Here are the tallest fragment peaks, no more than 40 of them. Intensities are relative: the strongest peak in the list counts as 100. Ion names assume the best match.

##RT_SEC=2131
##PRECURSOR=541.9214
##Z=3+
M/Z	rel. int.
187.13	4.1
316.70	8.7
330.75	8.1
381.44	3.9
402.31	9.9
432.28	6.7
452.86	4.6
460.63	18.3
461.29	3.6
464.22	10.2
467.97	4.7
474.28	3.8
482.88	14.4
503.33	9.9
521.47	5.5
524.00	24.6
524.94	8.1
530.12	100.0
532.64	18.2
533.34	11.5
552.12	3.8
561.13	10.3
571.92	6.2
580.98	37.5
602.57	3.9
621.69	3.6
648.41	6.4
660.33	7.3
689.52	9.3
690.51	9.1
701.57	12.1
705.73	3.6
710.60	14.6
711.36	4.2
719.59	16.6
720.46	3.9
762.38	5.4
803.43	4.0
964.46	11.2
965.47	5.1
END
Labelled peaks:
533.34,y5
648.41,y6 +D
762.38,y7 +N
964.46,y9 +TT
482.88,y9 2+
532.64,y10 2+ +V
580.98,y11 2+ +P
719.59,y13 2+ +YN
187.13,b2 +GE
464.22,b4 +YN
561.13,b5 +P
660.33,b6 +V
330.75,b6 2+
571.92,y11-H2O 2+
710.60,y13-H2O 2+ or b13 2+
965.47,y9 isotope
Hits:
* GEYNPVTTNDTEVGK, probability 0.99
Modified residues: none; Elemental formula: C68H106N18O28; Theoretical neutral mass: 1622.7424 Da; Precursor error: -0.0 ppm; Intensity explained: 41%; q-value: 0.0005

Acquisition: Proteins were digested with trypsin. Instrument: LTQ Orbitrap Velos, CID. MS2 resolution: low (0.5 m/z tolerance).